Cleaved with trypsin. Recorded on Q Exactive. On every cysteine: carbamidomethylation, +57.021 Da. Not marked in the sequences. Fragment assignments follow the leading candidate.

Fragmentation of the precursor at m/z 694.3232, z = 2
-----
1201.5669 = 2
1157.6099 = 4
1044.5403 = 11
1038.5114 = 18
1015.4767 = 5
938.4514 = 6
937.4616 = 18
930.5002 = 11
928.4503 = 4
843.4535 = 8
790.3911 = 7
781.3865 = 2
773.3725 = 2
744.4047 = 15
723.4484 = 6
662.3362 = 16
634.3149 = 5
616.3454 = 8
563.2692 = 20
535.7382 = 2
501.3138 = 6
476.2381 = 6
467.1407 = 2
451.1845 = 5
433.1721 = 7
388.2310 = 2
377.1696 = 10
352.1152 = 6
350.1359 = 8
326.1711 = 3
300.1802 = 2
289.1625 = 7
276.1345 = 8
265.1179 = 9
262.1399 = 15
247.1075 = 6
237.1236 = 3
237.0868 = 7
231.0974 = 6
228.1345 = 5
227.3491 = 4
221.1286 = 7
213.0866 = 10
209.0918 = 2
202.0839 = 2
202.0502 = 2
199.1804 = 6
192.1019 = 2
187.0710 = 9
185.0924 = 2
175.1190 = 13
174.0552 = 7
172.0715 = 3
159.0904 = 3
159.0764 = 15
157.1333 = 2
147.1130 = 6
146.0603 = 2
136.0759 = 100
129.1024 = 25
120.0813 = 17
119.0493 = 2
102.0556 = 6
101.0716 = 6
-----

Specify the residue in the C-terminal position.
Lysine, i.e. K.

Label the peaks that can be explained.
147.11 y_1; 262.14 y_2; 377.17 y_3; 476.24 y_4; 563.27 y_5; 662.34 y_6; 790.39 y_7; 937.46 y_8; 1038.51 y_9; 1201.57 y_10; 187.07 b_2; 350.14 b_3; 451.18 b_4; 129.10 y_1-H2O; 773.37 y_7-NH3; 433.17 b_4-H2O; 159.08 a_2; 228.13 internal-QV; 237.12 internal-YT-CO; 247.11 internal-YT-H2O; 265.12 internal-YT; 276.13 internal-FQ; 101.07 imm Q; 120.08 imm F; 136.08 imm Y

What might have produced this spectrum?
DAYTFQVSVDDK
Conf.: 99%

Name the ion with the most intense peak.
The peak at m/z 136.0759 comes from imm Y, that is, the immonium ion of tyrosine.

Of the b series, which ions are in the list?
b2, b3 and b4.

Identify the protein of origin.
Lipoprotein (MXAN_5228, Q1D1U3), residues 107 to 118.